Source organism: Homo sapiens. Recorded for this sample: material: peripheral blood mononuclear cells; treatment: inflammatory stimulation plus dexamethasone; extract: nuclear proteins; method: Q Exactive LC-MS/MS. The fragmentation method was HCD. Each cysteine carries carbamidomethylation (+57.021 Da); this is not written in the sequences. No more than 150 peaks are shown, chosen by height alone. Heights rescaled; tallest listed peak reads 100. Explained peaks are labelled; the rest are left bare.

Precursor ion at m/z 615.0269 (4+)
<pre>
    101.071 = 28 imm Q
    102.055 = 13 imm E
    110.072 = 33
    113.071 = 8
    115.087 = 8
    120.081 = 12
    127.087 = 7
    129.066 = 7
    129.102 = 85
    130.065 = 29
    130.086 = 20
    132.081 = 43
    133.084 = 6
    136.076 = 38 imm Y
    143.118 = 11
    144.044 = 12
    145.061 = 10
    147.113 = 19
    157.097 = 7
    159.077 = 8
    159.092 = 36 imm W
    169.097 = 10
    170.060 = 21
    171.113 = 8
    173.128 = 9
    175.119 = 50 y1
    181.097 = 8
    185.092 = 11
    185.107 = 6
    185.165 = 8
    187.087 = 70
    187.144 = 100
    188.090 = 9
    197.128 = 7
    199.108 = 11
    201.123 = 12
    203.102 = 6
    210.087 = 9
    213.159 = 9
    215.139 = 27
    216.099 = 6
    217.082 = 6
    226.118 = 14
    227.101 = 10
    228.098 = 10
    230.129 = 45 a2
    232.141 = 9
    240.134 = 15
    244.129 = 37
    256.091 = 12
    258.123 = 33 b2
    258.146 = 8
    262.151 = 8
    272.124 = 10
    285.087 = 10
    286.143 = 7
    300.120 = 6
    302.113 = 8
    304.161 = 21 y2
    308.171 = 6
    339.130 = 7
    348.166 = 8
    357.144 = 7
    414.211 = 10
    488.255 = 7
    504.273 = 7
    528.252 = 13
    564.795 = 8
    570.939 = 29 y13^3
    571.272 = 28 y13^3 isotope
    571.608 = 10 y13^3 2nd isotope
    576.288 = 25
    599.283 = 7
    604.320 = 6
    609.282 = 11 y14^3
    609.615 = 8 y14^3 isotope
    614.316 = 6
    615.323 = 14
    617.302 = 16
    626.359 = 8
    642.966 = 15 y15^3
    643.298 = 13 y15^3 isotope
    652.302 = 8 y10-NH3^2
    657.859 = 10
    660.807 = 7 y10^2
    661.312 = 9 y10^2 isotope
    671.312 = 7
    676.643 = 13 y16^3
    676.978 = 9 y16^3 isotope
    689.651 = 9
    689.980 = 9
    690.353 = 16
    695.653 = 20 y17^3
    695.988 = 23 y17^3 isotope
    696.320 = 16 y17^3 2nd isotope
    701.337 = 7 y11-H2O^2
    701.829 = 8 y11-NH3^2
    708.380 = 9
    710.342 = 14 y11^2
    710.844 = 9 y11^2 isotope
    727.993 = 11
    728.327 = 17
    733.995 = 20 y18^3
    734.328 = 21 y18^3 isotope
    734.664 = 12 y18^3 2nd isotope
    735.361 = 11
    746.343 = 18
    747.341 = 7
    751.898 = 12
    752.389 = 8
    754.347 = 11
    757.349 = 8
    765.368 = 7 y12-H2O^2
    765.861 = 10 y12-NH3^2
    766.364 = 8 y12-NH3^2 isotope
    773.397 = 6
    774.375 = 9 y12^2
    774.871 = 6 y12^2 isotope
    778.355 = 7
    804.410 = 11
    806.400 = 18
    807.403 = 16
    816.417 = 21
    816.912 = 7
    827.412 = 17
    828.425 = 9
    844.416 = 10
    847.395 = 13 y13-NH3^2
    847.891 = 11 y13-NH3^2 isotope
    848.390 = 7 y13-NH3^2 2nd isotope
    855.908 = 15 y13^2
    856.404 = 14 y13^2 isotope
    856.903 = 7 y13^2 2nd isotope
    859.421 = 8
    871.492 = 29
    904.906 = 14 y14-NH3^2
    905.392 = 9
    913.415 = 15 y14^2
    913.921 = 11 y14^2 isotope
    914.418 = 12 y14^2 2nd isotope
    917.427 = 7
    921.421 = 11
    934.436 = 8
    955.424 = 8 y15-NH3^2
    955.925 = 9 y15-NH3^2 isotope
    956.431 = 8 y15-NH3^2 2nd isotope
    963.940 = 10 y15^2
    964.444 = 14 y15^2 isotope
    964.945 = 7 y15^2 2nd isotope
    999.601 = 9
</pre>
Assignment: AWDGTTDYQVEETSREREER
Conf.: 0.99
PTMs: none
Error: -2.2 ppm
Matched intensity: 37%
From protein: 17S U2 SnRNP complex component HTATSF1 (HTATSF1, O43719)
Location: 346-365
Taxon: Homo sapiens
Observed mass: 2456.078 Da